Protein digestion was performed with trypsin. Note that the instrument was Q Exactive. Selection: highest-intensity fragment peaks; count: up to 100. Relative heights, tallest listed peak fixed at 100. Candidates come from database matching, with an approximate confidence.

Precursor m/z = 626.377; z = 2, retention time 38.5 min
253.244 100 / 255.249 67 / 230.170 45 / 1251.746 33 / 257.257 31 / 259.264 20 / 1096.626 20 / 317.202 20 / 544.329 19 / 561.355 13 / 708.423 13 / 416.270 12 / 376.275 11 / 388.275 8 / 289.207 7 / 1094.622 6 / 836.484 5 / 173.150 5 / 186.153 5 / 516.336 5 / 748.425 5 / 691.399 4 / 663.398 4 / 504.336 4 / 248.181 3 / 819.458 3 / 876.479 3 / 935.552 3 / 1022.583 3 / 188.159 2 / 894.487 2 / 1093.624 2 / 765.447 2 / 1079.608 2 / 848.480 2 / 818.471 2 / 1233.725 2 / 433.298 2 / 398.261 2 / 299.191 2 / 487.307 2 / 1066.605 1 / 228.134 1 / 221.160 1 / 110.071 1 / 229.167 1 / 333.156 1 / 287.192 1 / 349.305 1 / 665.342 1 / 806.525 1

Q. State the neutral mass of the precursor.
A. Neutral mass = 2 × (m/z − 1.00728) = 1250.739 Da.

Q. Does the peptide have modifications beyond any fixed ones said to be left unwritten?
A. Yes. Present: a TMT 6/10/11-plex tag on the N-terminus and a TMT 6/10/11-plex tag on K7.

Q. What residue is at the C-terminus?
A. That is lysine (K).

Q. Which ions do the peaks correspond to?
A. [(376.275, "y_1"), (504.336, "y_2"), (561.355, "y_3"), (708.423, "y_4"), (836.484, "y_5"), (935.552, "y_6"), (317.202, "b_1"), (416.270, "b_2"), (544.329, "b_3"), (691.399, "b_4"), (748.425, "b_5"), (876.479, "b_6"), (487.307, "y_2-NH3"), (819.458, "y_5-NH3"), (398.261, "b_2-H2O"), (289.207, "a_1"), (388.275, "a_2"), (516.336, "a_3"), (663.398, "a_4"), (848.480, "a_6"), (1251.746, "precursor"), (333.156, "int. QFG"), (230.170, "whole tag")]

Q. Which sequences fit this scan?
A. (tmt)-SVQFGQK(tmt) (confidence 99%)

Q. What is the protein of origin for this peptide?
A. 40S ribosomal protein S4 (KIW84_034093, A0A9D5B0S8, Pisum sativum), residues 188 to 194; the same sequence is also encoded elsewhere (other genes: 3).